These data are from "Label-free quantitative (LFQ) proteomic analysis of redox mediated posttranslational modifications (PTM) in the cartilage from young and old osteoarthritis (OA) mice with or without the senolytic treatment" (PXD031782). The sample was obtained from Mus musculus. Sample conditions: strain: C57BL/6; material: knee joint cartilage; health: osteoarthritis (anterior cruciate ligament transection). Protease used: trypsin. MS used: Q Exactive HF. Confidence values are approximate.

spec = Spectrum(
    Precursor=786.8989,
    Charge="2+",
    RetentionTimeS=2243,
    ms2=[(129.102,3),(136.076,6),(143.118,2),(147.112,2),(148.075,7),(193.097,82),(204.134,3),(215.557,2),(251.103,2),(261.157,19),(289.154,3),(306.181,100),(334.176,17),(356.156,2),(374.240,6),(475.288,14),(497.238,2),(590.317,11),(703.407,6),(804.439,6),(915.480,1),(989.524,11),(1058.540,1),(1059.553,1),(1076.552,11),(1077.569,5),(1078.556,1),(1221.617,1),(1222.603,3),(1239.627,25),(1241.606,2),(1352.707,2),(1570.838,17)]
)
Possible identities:
1. [Carbamidomethyl]-YLYSGQTLDTLGGK (80%)
2. anything else (20%)
Measured neutral mass: 1571.783 Da
Identified fragments:
| m/z | ion |
|---|---|
| 306.181 | a2 |
| 193.097 | a1 |
| 1239.627 | y12 |
| 261.157 | y3 |
| 334.176 | b2 |
| 475.288 | y5 |
| 1076.552 | y11 |
| 989.524 | y10 |
| 590.317 | y6 |
| 804.439 | y8 |
| 136.076 | immonium Y |
| 374.240 | y4 |
| 703.407 | y7 |
| 204.134 | y2 |
| 129.102 | y1-H2O |
| 1222.603 | y12-NH3 |
| 147.112 | y1 |
| 1352.707 | y13 |
| 251.103 | internal YS |
| 497.238 | b3 |
| 1221.617 | y12-H2O |
| 915.480 | y9-NH3 |
| 1058.540 | y11-H2O |